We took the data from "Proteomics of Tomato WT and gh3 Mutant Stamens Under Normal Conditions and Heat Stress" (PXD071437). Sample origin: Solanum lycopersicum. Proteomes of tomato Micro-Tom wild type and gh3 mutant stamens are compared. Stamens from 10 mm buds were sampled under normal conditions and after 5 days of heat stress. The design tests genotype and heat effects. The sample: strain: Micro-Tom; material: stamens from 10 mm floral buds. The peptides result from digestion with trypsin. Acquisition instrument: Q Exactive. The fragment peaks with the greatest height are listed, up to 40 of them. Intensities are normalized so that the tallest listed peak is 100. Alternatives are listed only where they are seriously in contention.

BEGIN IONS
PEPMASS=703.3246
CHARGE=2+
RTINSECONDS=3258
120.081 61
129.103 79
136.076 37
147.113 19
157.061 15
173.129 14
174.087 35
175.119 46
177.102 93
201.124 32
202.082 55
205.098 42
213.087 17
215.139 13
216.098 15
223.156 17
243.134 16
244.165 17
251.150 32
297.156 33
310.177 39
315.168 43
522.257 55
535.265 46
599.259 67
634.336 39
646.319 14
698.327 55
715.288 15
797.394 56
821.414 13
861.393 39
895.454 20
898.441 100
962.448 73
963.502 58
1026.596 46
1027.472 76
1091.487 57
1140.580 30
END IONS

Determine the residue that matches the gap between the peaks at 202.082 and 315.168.
The peaks are 113.086 apart, matching leucine or isoleucine (L/I) with residue mass 113.084.

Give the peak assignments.
175.119 y1 +R; 599.259 y4 +YNM[Oxidation]; 698.327 y5 +V; 861.393 y6 +Y; 962.448 y7 +T; 1091.487 y8 +E; 202.082 b2 +NS; 315.168 b3 +L; 535.265 y4-CH4SO; 634.336 y5-CH4SO; 797.394 y6-CH4SO; 898.441 y7-CH4SO; 297.156 b3-H2O; 174.087 a2; 136.076 immonium Y

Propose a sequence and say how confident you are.
NSLETYVYNM[Oxidation]R
Confidence: confident, 99%

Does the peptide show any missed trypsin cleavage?
It has none.

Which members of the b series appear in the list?
b2 and b3.

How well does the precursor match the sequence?
Calculation gives m/z 703.3245, hence an error of +0.2 ppm.